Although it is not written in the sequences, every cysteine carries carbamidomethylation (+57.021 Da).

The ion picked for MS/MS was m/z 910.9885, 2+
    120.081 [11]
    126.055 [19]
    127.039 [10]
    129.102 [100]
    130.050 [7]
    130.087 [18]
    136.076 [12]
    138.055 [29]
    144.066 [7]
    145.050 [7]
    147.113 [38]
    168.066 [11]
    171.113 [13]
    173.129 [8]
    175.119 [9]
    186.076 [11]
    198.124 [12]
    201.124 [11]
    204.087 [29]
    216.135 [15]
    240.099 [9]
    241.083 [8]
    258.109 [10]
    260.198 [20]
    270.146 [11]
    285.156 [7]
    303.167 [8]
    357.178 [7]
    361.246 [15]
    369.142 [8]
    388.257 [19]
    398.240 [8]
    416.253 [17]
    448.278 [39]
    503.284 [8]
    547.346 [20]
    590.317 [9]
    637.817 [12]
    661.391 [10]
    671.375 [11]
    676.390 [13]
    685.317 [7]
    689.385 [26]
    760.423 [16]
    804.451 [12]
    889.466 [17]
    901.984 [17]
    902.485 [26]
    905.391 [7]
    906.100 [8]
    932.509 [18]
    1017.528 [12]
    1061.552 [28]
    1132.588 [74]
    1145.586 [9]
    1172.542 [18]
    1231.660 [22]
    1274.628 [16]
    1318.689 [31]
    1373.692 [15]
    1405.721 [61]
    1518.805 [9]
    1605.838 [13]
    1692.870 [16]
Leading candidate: KSSISSVAEQQEVSTLK
Est. probability: 0.99
Alternative assignments: none in contention
Formula: C76H133N21O30
Calculated monoisotopic mass: 1819.9527 Da
Matched intensity: 79%
Bonds covered: 16 of 16
Organism: Bombyx mori
Precursor neutral mass: 1819.962 Da
Fragment annotation: y1-18 (129.102) | y1-17 (130.087) | y1 (147.113) | internal VA (171.113) | internal SI-28 (173.129) | b2-18 (198.124) | internal SI (201.124) | b2 (216.135) | internal EQ-18 (240.099) | internal EQ (258.109) | y2 (260.198) | b3-18 (285.156) | b3 (303.167) | internal QEV (357.178) | y3 (361.246) | a4 (388.257) | b4-18 (398.240) | b4 (416.253) | y4 (448.278) | b5 (503.284) | y5 (547.346) | b6 (590.317) | b12(2+) (637.817) | a7 (661.391) | b7-18 (671.375) | y6 (676.390) | b7 (689.385) | b8 (760.423) | y7 (804.451) | b9 (889.466) | parent-18(2+) (901.984) | parent-18(2+) isotope (902.485) | y8 (932.509) | b10 (1017.528) | y9 (1061.552) | y10 (1132.588) | b11 (1145.586) | y11 (1231.660) | b12 (1274.628) | y12 (1318.689) | b13 (1373.692) | y13 (1405.721) | y14 (1518.805) | y15 (1605.838) | y16 (1692.870)

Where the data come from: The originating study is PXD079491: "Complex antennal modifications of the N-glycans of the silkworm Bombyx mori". The sample under study is from Bombyx mori. The sample: extract: HILIC glycopeptide enrichment, trypsin in-solution digest. Digestion: trypsin. Instrument: Q Exactive HF (fragmentation by HCD).